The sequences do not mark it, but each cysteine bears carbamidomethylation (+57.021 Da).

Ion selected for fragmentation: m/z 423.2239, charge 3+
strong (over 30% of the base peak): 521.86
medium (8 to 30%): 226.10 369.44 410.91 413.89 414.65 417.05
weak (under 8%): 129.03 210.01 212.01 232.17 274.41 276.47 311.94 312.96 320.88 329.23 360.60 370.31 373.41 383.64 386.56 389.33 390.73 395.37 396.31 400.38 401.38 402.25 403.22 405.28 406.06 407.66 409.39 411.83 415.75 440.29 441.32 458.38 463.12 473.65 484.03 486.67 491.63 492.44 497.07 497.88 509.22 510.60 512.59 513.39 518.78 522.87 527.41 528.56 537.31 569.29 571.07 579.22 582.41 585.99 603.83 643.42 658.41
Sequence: PKPSSLSMAHGR (prob. 99%)
Elemental formula: C53H90N18O16S
Calculated monoisotopic mass: 1266.6503 Da
Bonds covered: 4 of 11
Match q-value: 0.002
Protein: Protein bassoon (Bsn, O88778)
Observed mass: 1266.650 Da
Termini: one end was not made by the enzyme
Residues the ladder does not order: P1-K2, P3-L6, S7-M8, H10-R12
Interpreted peaks:
369.44 y3
440.29 y4
658.41 y6
521.86 y10^2
226.10 b2

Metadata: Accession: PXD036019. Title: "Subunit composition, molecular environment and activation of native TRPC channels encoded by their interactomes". The study's record names Mus musculus and Rattus norvegicus. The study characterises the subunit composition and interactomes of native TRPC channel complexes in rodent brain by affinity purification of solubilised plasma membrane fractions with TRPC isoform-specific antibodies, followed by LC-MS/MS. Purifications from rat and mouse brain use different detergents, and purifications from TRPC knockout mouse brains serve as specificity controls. Experimental condition: material: brain plasma membrane-enriched fraction; extract: solubilised in ComplexioLyte CL-91. The protease used was trypsin. The fragment scans are low resolution (about ±0.5 m/z).